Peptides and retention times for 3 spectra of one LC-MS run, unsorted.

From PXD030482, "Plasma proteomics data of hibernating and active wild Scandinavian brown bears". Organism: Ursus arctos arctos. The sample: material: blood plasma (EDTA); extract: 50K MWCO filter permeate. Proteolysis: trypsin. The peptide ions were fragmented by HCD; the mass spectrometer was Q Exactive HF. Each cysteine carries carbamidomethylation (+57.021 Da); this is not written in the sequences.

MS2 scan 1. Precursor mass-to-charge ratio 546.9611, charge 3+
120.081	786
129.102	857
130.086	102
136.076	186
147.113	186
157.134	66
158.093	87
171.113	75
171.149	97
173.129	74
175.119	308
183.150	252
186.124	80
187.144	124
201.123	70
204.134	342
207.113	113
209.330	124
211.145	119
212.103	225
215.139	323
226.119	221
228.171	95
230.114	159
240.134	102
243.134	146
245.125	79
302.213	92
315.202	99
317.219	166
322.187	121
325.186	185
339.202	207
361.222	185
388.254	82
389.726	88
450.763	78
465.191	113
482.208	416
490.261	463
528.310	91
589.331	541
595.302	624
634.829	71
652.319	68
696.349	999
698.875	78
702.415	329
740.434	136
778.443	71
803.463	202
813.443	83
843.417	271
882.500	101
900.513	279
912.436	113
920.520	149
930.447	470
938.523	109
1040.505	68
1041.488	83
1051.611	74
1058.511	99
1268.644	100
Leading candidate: LEKPLQSFTLCFR
Confidence: confident, 99%
Fragment annotation: 120.081 [immonium F], 158.093 [y1-NH3], 175.119 [y1], 215.139 [a2], 243.134 [b2], 322.187 [y2], 339.202 [internal PLQ], 389.726 [b7-H2O(2+)], 465.191 [y3-NH3], 595.302 [y4], 634.829 [y10(2+)], 696.349 [y5], 698.875 [y11(2+)], 778.443 [b7-H2O], 843.417 [y6], 912.436 [y7-H2O], 930.447 [y7], 1040.505 [y8-H2O], 1041.488 [y8-NH3], 1058.511 [y8], 1268.644 [y10]
Retention time: 34.1 min

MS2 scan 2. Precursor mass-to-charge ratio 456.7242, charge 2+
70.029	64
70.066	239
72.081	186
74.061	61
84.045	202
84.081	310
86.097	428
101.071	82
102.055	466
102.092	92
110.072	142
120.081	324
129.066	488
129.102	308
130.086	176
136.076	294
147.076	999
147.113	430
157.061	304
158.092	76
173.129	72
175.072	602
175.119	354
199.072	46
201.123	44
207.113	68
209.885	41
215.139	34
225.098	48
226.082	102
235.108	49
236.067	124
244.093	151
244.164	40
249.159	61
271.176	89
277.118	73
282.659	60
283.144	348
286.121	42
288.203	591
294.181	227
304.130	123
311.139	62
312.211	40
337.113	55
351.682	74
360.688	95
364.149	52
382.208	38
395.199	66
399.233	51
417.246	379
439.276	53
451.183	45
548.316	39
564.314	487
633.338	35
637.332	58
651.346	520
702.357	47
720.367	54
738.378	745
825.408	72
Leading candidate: SSSSFELR
Confidence: confident, 99%
Fragment annotation: 84.045 [immonium E-H2O], 86.097 [immonium L/I], 102.055 [immonium E], 120.081 [immonium F], 147.076 [a2], 157.061 [b2-H2O], 158.092 [y1-NH3], 175.072 [b2], 175.119 [y1], 207.113 [internal SF-CO], 235.108 [internal SF], 244.093 [b3-H2O], 271.176 [y2-NH3], 277.118 [internal FE], 282.659 [y4(2+)], 288.203 [y2], 360.688 [y6-H2O(2+)], 364.149 [internal SFE], 399.233 [y3-H2O], 417.246 [y3], 451.183 [internal SSFE], 564.314 [y4], 633.338 [y5-H2O], 651.346 [y5], 720.367 [y6-H2O], 738.378 [y6], 825.408 [y7]
Retention time: 22.6 min

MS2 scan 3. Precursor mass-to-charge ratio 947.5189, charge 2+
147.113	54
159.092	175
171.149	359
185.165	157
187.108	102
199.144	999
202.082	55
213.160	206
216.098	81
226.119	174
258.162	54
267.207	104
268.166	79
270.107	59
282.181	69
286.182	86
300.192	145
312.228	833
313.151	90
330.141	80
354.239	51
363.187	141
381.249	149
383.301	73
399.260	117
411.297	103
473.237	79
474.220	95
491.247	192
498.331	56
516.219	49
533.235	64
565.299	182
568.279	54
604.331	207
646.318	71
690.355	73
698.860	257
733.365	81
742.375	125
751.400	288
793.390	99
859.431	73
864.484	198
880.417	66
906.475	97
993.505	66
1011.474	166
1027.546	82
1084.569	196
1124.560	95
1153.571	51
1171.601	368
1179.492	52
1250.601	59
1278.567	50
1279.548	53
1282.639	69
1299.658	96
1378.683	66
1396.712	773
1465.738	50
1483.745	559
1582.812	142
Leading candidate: VVLVSPQSGYLFIQTDK
Confidence: confident, 99%
Fragment annotation: 147.113 [y1], 171.149 [a2], 185.165 [internal VL-CO], 187.108 [internal VS], 199.144 [b2], 213.160 [internal VL], 216.098 [internal QS], 226.119 [internal PQ], 282.181 [internal LVS-H2O], 300.192 [internal LVS], 312.228 [b3], 313.151 [internal SPQ], 363.187 [y3], 383.301 [a4], 399.260 [internal VLVS], 411.297 [b4], 473.237 [y4-H2O], 474.220 [y4-NH3], 491.247 [y4], 498.331 [b5], 533.235 [internal PQSGY], 604.331 [y5], 646.318 [internal PQSGYL], 698.860 [y12(2+)], 733.365 [y13-H2O(2+)], 742.375 [y13(2+)], 751.400 [y6], 864.484 [y7], 1027.546 [y8], 1084.569 [y9], 1171.601 [y10], 1282.639 [y11-NH3], 1299.658 [y11], 1396.712 [y12], 1465.738 [y13-H2O], 1483.745 [y13], 1582.812 [y14]
Retention time: 36.0 min